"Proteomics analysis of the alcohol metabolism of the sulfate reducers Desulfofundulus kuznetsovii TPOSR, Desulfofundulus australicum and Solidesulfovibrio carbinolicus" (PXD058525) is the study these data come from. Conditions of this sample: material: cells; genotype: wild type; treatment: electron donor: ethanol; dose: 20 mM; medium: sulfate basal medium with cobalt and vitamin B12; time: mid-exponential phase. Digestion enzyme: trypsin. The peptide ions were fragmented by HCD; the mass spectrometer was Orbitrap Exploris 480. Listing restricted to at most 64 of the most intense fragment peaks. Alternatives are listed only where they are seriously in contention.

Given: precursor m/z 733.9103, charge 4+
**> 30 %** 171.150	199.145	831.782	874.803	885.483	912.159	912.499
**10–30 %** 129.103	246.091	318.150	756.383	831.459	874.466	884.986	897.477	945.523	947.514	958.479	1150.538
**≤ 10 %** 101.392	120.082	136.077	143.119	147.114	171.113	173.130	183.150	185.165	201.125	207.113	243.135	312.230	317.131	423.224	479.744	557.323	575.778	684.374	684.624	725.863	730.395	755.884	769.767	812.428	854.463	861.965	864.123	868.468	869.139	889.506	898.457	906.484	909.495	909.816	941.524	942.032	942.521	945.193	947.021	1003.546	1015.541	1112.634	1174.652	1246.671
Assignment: VVLEGEATKLVAVLSKAEHPMHGLFEK [secure]
Modifications: none
Formula: C133H218N34O38S
Calculated monoisotopic mass: 2931.5892 Da
Backbone bonds with an ion: 14 of 26
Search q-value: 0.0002
Observed mass: 2931.612 Da
Ions assigned:
120.082 imm F
129.103 y(1)-H2O
147.114 y(1)
171.150 a(2)
199.145 b(2)
312.230 b(3)
423.224 y(3)
479.744 y(8)(2+)
684.374 y(25)(4+)
684.624 y(25)(4+) 13C
730.395 y(6)
755.884 y(13)(2+)
756.383 y(13)(2+) 13C
812.428 y(14)(2+)
831.459 y(23)(3+)
861.965 y(15)(2+)
874.466 y(24)(3+)
874.803 y(24)(3+) 13C
897.477 y(16)(2+)
909.495 b(9)-H2O
912.159 y(25)(3+)
912.499 y(25)(3+) 13C
945.193 y(26)(3+)
945.523 y(26)(3+) 13C
947.021 y(17)(2+)
947.514 y(17)(2+) 13C
958.479 y(8)
1003.546 y(18)(2+)
1246.671 y(23)(2+)